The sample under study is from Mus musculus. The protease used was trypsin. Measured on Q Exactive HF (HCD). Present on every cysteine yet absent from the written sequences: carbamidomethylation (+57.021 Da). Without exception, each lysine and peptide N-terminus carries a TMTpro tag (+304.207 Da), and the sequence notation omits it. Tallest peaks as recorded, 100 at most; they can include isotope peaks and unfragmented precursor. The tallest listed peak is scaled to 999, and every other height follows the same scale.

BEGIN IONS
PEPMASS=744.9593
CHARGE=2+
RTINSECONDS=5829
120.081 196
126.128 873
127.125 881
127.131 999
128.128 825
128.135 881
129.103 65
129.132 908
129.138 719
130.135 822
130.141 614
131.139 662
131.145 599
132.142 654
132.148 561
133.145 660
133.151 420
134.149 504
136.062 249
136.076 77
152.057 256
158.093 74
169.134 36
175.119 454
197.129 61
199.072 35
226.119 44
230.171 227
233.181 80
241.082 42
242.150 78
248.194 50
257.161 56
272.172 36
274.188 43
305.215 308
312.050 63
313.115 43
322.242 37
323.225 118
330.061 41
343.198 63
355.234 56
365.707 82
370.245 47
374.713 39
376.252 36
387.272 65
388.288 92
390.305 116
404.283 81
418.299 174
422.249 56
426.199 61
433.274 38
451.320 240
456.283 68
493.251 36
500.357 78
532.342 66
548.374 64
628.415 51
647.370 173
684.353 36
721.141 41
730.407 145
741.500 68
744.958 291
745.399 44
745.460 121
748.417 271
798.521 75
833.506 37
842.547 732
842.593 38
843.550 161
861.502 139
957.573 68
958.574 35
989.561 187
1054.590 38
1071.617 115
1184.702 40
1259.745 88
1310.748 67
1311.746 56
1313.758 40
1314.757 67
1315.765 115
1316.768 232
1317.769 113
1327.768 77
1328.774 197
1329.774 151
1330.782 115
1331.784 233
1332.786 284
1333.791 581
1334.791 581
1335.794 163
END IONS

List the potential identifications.
LNDTIQLLVR, probability 99%

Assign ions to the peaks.
126.128 → reporter ion
127.125 → reporter ion
127.131 → reporter ion
128.128 → reporter ion
128.135 → reporter ion
129.132 → reporter ion
129.138 → reporter ion
130.135 → reporter ion
130.141 → reporter ion
131.139 → reporter ion
131.145 → reporter ion
132.142 → reporter ion
132.148 → reporter ion
133.145 → reporter ion
133.151 → reporter ion
134.149 → reporter ion
158.093 → y1-NH3
175.119 → y1
257.161 → y2-NH3
274.188 → y2
305.215 → intact tag
343.198 → int(TIQ)
355.234 → int(IQL)
370.245 → y3-NH3
387.272 → y3
390.305 → a1
418.299 → b1
456.283 → int(TIQL)
500.357 → y4
532.342 → b2
628.415 → y5
647.370 → b3
730.407 → b4-H2O
741.500 → y6
744.958 → prec^2
745.460 → prec^2 iso1
748.417 → b4
833.506 → a5
842.547 → y7
843.550 → y7 iso1
861.502 → b5
957.573 → y8
958.574 → y8 iso1
989.561 → b6
1054.590 → y9-NH3
1071.617 → y9

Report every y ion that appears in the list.
y1, y2, y3, y4, y5, y6, y7, y8 and y9.

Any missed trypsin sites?
No missed cleavages.